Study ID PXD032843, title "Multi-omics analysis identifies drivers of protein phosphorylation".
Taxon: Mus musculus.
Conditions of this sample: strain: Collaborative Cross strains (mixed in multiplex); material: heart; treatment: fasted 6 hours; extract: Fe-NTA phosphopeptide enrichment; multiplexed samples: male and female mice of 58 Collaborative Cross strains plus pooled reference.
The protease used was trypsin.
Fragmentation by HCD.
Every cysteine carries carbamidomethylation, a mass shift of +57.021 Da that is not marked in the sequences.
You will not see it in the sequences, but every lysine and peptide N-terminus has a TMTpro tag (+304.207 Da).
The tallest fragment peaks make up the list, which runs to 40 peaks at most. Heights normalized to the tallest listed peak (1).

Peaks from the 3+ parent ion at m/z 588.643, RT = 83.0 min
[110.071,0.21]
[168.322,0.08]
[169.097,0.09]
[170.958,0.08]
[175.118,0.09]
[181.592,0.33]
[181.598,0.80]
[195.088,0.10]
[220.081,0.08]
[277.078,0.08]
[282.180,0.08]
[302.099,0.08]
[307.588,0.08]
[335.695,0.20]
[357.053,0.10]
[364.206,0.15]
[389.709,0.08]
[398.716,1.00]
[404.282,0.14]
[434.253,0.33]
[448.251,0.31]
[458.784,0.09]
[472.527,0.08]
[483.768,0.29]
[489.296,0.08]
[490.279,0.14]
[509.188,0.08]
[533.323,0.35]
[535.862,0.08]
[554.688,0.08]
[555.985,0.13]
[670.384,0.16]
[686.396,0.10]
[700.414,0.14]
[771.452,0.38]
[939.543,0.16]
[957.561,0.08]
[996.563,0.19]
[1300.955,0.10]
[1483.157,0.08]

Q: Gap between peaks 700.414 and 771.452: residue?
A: The gap is 71.038, which matches alanine (A), residue mass 71.037.

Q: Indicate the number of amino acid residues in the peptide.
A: The peptide has 13 residues.

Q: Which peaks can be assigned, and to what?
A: 175.118 = y1 +R, 490.279 = y4 +AIM, 700.414 = y6 +LP, 771.452 = y7 +A, 404.282 = b1 +V, 533.323 = b2 +E, 670.384 = b3 +H, 335.695 = b3 2+, 364.206 = b4 2+ +G, 939.543 = y9-H3PO4, 996.563 = y10-H3PO4, 398.716 = b5-H3PO4 2+, 448.251 = b6-H3PO4 2+, 483.768 = b7-H3PO4 2+, 555.985 = prec-H3PO4 3+, 169.097 = int PA, 195.088 = int HG, 282.180 = int ALP, 110.071 = Imm-H

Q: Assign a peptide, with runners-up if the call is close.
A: VEHGS[Phospho]VALPAIMR
Probability correct: 99%

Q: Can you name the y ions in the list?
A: y1, y4, y6 and y7.